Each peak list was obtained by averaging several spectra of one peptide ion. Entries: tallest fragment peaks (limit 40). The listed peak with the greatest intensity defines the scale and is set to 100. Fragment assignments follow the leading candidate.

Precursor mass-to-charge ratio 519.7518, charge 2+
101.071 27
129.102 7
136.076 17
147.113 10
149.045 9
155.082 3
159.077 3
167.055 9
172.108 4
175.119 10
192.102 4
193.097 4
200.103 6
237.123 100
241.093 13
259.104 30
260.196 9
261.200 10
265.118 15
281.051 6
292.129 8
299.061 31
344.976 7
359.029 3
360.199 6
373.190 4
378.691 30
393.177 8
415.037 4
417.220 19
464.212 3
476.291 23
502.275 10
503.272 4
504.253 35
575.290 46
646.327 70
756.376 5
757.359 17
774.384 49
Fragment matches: y1 +R at 175.12 | y4 +GGA at 360.20 | y5 +G at 417.22 | y6 +S at 504.25 | y7 +A at 575.29 | y8 +A at 646.33 | y9 +Q at 774.38 | b2 +TY at 265.12 | b3 +Q at 393.18 | b4 +A at 464.21 | y9-18 at 756.38 | y9-17 at 757.36 | y9-18^2 at 378.69 | a2 at 237.12 | int AS at 159.08 | int QA-28 at 172.11 | int QA at 200.10 | int SGGG at 259.10 | int YQ at 292.13 | imm Q at 101.07 | imm Y at 136.08
Match: TYQAASGGGAR, 0.99
Mods: none
Molecular formula: C42H67N15O16
Calculated mass: 1037.4890 Da
From protein: Aspartate-semialdehyde dehydrogenase (asd, P0A9Q9)
Location: 160-170
Species: Escherichia coli
Order not shown by the fragments: T1-Y2, G8-A10

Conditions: Sample from Escherichia coli. The fragmentation method was HCD.